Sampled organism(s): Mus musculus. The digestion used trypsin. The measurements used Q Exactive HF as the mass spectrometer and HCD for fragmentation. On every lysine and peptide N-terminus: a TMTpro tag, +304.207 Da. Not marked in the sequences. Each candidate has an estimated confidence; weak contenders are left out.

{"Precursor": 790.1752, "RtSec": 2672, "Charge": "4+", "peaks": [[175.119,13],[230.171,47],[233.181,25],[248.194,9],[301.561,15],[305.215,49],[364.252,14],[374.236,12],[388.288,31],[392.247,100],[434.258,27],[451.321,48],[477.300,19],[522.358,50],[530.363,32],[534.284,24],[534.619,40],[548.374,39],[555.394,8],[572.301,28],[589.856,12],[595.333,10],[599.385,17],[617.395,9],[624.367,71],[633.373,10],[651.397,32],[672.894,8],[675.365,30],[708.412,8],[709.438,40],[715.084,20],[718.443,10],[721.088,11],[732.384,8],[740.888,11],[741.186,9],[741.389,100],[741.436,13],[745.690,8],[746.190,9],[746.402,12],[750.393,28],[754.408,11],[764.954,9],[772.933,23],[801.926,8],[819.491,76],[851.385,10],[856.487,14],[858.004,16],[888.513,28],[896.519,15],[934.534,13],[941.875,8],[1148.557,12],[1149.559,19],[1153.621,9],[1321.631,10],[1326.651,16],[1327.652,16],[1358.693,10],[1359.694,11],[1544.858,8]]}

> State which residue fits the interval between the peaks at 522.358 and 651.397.
The residue mass of glutamate (E) is 129.043, which matches the gap of 129.039.

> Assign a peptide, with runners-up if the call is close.
SPGEAKS[Phospho]PAEPKS[Phospho]PAEAK, probability 99%

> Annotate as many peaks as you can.
392.247 is b1; 819.491 is y5; 624.367 is b7-H3PO4^2+; 522.358 is y2; 305.215 is cleaved tag; 451.321 is y1; 709.438 is y8-H3PO4^2+; 651.397 is y3; 675.365 is b4; 888.513 is y6-H3PO4; 772.933 is b10-H3PO4^2+; 858.004 is y11-H3PO4^2+; 364.252 is a1; 746.402 is b5; 589.856 is b6^2+; 1544.858 is b10-H3PO4; 708.412 is b9-H3PO4^2+; 672.894 is b8-H3PO4^2+

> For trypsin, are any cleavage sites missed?
2, namely after K6 and K12.

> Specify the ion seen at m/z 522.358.
Ion y2 is the peak at m/z 522.358: the last 2 residues (AK), charge 1+.

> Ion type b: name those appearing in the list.
b1, b4, b5 and b6.

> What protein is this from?
Neurofilament heavy polypeptide (Nefh, P19246), residues 679 to 696.